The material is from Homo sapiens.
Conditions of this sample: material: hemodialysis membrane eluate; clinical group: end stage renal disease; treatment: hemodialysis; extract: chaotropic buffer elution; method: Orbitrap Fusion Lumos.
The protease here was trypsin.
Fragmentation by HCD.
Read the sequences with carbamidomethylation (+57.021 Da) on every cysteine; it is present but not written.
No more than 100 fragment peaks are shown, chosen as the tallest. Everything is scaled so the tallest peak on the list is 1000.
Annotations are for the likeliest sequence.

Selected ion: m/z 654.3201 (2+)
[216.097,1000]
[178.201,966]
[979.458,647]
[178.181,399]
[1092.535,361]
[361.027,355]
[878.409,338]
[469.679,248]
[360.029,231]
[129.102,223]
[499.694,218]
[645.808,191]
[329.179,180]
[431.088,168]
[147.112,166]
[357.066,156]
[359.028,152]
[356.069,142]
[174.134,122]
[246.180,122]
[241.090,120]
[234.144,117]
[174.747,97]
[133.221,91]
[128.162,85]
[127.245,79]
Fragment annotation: y1 147.112; y2 234.144; y7 878.409; y8 979.458; y9 1092.535; b2 216.097; b3 329.179; y1-H2O 129.102; precursor-NH3(2+) 645.808
Best match: TNLTEEEEKSK
Est. probability: 99%
Lower-ranked matches: none
Mods: none
Precursor error: +0.3 ppm
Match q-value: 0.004
From protein: Myosin-9 (MYH9, P35579)
Position in protein: 1006-1016
Termini: one end was not made by the enzyme
Residues whose order the peaks leave open: T1-N2, E5-K9